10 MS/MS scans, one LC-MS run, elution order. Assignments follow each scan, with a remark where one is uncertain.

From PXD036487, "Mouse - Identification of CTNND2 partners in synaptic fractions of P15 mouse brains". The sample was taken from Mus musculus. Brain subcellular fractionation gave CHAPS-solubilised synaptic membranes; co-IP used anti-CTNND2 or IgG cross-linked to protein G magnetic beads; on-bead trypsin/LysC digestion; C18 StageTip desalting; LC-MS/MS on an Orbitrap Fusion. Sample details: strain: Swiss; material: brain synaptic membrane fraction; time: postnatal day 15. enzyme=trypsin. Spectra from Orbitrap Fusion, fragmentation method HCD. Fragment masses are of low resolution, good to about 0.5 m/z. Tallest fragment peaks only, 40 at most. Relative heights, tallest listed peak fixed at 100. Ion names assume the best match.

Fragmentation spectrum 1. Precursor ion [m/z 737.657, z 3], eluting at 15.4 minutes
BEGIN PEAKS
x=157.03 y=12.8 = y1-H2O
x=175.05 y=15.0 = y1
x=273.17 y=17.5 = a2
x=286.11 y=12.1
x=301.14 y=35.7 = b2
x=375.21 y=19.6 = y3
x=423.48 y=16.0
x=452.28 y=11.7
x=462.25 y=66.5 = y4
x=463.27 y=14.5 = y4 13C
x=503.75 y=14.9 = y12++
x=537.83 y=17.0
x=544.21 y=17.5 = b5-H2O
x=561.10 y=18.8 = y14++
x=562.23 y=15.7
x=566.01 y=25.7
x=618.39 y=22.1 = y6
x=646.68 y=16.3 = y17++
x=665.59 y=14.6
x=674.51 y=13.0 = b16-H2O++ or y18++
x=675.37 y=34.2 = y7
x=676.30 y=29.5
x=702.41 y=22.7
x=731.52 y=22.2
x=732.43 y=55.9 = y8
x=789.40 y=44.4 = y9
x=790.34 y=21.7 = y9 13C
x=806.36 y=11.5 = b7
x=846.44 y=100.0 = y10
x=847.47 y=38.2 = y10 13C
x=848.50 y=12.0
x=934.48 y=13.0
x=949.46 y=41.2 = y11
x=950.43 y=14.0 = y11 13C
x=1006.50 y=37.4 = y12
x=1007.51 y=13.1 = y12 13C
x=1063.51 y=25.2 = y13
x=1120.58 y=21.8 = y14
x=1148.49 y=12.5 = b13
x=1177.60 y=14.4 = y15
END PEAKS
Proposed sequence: HYSSSR(+0.98)SGGGGGGGGCGGGGGVSSLR
Confidence: high, 90%
Close rivals: none
Residues whose order the peaks leave open: H1-Y2, S3-S7, G21-V22, S24-L25

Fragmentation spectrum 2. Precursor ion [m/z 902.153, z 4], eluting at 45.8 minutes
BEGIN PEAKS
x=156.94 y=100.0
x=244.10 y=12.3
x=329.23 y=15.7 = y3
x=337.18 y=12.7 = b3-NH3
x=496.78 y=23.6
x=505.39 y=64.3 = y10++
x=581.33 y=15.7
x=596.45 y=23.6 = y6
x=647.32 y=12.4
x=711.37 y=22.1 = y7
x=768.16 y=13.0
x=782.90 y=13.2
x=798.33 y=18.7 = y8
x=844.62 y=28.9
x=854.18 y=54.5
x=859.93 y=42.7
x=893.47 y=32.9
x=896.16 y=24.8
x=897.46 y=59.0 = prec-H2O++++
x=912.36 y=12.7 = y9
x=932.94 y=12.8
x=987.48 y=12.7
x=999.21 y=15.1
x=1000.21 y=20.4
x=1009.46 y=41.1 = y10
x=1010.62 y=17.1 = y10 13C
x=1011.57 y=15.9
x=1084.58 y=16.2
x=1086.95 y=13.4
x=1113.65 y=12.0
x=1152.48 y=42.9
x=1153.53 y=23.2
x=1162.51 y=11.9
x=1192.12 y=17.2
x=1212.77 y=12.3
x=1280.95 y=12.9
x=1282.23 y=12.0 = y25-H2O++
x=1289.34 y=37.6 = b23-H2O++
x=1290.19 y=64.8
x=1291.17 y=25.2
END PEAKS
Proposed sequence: QPQDEFYDQASPDKRTEADGNSDPNSDGPLGPR with an M+2 precursor
Confidence: high, 85%
Close rivals: none
Residues whose order the peaks leave open: Q1-D23, G28-L30, G31-R33

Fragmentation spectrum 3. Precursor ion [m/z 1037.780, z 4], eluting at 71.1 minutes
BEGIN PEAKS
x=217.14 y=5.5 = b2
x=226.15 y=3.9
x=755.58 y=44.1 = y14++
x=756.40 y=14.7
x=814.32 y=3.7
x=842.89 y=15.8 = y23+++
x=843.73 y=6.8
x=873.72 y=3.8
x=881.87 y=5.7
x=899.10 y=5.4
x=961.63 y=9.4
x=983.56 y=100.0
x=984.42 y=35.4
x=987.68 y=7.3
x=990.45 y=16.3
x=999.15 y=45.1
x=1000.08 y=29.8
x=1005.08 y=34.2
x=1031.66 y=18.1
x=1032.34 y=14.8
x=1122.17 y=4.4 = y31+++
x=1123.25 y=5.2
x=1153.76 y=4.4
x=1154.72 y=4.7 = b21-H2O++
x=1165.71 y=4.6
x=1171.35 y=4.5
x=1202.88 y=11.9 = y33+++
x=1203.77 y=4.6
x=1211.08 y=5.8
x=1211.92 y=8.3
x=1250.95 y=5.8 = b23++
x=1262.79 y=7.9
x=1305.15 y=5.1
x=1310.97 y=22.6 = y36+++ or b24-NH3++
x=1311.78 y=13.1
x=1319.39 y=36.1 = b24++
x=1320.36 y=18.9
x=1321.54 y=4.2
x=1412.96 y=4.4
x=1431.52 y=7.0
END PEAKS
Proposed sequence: SEPQVEIIVSRPIGDIPRIPESSHPPLESSSSSFESQK with an M+2 precursor
Confidence: high, 85%
Close rivals: none
Residues whose order the peaks leave open: S1-E2, P3-V5, E6-I7, I8-D15, I16-S23, P25-K38

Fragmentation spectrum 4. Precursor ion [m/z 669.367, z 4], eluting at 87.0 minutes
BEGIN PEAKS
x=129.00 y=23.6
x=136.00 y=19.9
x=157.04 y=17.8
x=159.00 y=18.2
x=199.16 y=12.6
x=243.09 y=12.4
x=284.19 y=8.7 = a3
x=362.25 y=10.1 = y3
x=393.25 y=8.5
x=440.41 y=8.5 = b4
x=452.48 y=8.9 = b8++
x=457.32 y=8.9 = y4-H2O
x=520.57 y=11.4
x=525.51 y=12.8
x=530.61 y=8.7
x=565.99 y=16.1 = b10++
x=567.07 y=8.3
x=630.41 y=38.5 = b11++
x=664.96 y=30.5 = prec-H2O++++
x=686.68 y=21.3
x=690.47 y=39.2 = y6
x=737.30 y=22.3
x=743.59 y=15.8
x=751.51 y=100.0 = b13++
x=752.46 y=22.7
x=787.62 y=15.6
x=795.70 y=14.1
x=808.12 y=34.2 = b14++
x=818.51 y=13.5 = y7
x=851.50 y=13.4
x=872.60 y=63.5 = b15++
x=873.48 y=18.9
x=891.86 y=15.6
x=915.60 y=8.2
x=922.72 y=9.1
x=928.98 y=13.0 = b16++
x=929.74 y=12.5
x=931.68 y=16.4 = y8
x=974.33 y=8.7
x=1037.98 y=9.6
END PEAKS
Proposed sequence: E(-18.01)VTQLRHGVQELEIELQSQLSKK
Confidence: low, 40%
Close rivals: EVT(-18.01)QLRHGVQELEIELQSQLSKK, very low, 30%; EVTQLRHGVQE(-18.01)LEIELQSQLSKK, very low, 10%
Localization is not certain.

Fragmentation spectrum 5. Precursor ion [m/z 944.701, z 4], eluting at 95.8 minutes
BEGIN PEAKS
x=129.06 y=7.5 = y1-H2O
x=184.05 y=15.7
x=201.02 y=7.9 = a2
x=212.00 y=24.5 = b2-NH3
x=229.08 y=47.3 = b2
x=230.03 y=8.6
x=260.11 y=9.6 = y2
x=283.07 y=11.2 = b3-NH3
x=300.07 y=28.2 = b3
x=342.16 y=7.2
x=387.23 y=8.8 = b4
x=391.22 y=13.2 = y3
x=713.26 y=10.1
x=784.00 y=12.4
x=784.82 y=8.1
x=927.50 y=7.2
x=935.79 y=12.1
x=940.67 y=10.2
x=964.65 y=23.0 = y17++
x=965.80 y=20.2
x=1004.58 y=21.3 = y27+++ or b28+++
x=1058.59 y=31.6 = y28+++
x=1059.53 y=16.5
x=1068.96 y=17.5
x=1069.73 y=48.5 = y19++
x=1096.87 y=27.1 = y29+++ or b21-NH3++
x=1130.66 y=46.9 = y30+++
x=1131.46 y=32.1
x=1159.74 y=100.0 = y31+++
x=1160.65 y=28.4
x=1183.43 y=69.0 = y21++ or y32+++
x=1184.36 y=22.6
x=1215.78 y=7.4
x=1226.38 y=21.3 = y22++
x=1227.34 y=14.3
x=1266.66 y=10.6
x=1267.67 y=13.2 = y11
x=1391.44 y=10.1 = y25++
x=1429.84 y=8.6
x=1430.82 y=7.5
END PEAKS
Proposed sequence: NNASTDYDLSDKSINPLGGFVHYGEVTN(+0.98)DFIMLK
Confidence: low, 60%
Close rivals: NNASTDYDLSDKSIN(+0.98)PLGGFVHYGEVTNDFIMLK, very low, 10%; NNASTDYDLSDKSINPLGGFVHYGEVTNDFIMLK with an M+1 precursor, very low, 5%

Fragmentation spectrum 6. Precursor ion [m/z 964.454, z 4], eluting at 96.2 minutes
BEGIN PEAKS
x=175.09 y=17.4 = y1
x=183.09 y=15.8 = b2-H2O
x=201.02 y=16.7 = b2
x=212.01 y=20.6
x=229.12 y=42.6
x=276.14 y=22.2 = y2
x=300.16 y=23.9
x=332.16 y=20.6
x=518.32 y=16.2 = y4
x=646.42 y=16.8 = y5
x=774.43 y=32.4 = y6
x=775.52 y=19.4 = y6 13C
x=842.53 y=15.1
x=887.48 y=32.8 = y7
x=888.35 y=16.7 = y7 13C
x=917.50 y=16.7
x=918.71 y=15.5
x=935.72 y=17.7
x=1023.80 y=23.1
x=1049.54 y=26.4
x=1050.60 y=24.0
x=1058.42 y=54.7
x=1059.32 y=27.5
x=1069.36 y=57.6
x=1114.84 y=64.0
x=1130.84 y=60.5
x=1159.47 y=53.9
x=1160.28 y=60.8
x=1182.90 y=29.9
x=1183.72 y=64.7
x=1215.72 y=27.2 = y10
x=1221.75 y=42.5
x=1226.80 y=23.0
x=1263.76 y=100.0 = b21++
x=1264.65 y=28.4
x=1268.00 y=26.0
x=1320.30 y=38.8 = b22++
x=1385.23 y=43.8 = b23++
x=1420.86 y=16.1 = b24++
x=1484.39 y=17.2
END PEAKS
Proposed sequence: AEN(+0.98)TQEELREFQEGSREYEAELEAQLQQIETR
Confidence: very low, 30%
Close rivals: AENTQEELREFQ(+0.98)EGSREYEAELEAQLQQIETR, very low, 20%; AENTQ(+0.98)EELREFQEGSREYEAELEAQLQQIETR, very low, 20%
Localization is not certain.

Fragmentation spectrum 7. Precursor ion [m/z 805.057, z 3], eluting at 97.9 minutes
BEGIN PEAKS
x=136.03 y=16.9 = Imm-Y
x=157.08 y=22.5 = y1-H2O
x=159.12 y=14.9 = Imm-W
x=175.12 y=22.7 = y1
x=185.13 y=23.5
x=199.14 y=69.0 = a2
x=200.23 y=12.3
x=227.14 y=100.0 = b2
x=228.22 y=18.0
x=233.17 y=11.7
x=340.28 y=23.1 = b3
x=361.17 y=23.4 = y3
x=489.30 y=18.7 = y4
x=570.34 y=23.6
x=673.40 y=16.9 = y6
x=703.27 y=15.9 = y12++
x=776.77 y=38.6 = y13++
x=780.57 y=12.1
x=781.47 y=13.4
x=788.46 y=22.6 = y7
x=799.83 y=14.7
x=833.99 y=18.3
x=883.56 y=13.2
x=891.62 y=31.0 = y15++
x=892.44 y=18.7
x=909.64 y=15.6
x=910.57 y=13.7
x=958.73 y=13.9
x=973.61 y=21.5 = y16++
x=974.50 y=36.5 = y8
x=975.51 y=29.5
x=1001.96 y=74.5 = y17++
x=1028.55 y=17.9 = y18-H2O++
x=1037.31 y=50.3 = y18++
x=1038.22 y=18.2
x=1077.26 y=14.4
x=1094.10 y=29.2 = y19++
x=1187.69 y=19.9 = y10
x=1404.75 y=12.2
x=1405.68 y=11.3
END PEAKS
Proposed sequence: LLLAGYDDFN(+0.98)CNVWDALKADR
Confidence: moderate, 80%
Close rivals: LLLAGYDDFNCN(+0.98)VWDALKADR, very low, 10%
Localization is not certain.

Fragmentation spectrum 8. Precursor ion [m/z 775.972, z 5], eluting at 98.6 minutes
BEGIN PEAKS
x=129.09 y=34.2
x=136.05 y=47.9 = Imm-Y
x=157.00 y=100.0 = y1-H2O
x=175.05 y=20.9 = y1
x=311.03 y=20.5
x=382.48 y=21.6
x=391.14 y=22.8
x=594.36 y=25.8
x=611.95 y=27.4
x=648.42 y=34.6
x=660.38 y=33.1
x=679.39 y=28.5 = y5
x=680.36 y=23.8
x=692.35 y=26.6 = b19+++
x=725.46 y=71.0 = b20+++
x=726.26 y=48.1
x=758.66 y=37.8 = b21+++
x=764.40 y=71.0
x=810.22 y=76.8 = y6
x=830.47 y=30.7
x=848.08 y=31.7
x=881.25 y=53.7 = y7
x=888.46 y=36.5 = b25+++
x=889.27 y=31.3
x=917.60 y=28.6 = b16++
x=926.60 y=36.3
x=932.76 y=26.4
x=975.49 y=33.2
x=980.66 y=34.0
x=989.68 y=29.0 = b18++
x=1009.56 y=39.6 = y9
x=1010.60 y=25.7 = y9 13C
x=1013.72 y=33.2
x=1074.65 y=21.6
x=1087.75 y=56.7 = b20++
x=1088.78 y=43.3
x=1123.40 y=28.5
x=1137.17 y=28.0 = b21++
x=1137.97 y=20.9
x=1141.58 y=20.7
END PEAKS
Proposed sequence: IRDEDKESTFGYVHGVSGPVVTACDMAGAAMYELVR with an M+2 precursor
Confidence: high, 90%
Close rivals: none
Residues whose order the peaks leave open: I1-V16, S17-G18, T22-D25, M26-A27, G28-A29, Y32-V35

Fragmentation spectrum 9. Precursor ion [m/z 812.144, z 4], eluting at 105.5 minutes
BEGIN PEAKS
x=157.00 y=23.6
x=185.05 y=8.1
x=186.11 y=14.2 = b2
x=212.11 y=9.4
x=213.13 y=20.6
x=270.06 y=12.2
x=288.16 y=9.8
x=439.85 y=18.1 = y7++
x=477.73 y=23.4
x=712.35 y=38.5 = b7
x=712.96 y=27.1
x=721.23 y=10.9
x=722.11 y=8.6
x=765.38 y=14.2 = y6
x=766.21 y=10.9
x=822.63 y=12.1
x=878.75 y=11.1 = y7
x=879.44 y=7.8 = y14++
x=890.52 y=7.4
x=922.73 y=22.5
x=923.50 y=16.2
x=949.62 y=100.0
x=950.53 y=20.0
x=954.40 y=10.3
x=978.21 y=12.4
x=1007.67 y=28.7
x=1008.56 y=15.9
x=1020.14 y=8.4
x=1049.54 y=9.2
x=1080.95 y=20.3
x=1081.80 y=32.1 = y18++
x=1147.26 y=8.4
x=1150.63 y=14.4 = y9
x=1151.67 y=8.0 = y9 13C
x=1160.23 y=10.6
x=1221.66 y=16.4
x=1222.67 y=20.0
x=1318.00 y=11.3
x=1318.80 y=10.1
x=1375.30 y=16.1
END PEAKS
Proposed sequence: ANPDPNCCLGVFGLSLYTTER(+0.98)DLREVFSK
Confidence: very low, 30%
Close rivals: ANPDPN(+0.98)CCLGVFGLSLYTTERDLREVFSK, very low, 5%
Localization is not certain.

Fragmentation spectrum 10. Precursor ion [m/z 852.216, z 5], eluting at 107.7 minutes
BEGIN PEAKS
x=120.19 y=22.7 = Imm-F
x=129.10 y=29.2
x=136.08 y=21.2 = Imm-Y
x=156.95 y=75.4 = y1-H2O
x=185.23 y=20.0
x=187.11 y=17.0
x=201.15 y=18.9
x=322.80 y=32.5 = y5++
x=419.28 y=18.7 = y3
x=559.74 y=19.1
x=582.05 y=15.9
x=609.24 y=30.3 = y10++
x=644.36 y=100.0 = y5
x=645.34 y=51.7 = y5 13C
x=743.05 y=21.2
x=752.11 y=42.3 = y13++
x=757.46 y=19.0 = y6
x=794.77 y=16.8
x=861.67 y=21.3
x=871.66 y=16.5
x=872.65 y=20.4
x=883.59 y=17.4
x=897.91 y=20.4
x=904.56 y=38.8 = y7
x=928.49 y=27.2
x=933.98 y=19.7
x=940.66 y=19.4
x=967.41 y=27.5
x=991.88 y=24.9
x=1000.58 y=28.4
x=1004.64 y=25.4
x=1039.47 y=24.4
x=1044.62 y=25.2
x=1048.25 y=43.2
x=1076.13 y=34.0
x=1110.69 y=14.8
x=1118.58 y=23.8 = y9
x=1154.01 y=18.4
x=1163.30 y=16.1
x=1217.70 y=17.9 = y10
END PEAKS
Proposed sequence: KVFVGRCTEDMTAEELQQFFCQYGEVVDVFIPKPFR with an M+1 precursor
Confidence: very low, 20%
Close rivals: KVFVGRCTEDMTAEELQQFFCQ(+0.98)YGEVVDVFIPKPFR, very low, 15%; KVFVGRCTEDMTAEELQ(+0.98)QFFCQYGEVVDVFIPKPFR, very low, 10%; KVFVGRCTEDMTAEELQQ(+0.98)FFCQYGEVVDVFIPKPFR, very low, 10%
Deamidation and a 13C precursor both add about 1 Da.